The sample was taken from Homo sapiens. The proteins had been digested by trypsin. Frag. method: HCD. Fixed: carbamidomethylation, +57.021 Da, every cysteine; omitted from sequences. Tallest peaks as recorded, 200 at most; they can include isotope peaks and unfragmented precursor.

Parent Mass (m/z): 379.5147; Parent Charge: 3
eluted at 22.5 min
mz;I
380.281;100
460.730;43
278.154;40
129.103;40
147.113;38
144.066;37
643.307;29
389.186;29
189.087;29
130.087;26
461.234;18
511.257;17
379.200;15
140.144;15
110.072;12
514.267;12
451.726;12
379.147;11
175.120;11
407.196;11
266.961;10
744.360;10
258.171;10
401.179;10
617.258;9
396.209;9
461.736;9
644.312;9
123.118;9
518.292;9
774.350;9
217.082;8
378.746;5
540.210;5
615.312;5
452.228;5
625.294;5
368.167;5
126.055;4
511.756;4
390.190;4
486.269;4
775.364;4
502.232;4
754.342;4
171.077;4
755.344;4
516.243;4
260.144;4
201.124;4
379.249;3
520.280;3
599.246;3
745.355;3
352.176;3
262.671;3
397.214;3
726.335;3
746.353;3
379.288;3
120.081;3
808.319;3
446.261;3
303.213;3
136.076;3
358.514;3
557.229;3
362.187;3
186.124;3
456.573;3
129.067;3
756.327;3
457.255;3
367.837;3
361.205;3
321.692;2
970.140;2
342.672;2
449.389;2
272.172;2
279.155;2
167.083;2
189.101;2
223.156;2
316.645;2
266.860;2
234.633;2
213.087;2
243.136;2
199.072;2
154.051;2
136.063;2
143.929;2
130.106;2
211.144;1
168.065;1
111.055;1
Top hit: DTERDIEMK (confidence 0.99)
PTMs: none
Molecular formula: C45H77N13O19S
Theoretical neutral mass: 1135.5179 Da
Intensity explained: 46%
Bond coverage: 8 of 8
Measured neutral mass: 1135.522 Da
Residues whose order the peaks leave open: none
Fragment annotation: 129.103 -> y1-H2O+ | 130.087 -> y1-NH3+ | 130.106 -> y1-H2O+ 13C | 147.113 -> y1+ | 189.087 -> a2+ | 199.072 -> b2-H2O+ | 217.082 -> b2+ | 243.136 -> internal IE | 260.144 -> y2-H2O+ | 278.154 -> y2+ | 279.155 -> y2+ 13C | 389.186 -> y3-H2O+ | 390.190 -> y3-H2O+ 13C | 396.209 -> y6++ | 401.179 -> internal ERD | 407.196 -> y3+ | 451.726 -> y7-H2O++ | 452.228 -> y7-H2O++ 13C | 460.730 -> y7++ | 461.234 -> y7++ 13C | 461.736 -> y7++ 13C2 | 502.232 -> b4+ | 511.257 -> y8++ | 511.756 -> y8++ 13C | 514.267 -> internal ERDI | 520.280 -> y4+ | 599.246 -> b5-H2O+ | 617.258 -> b5+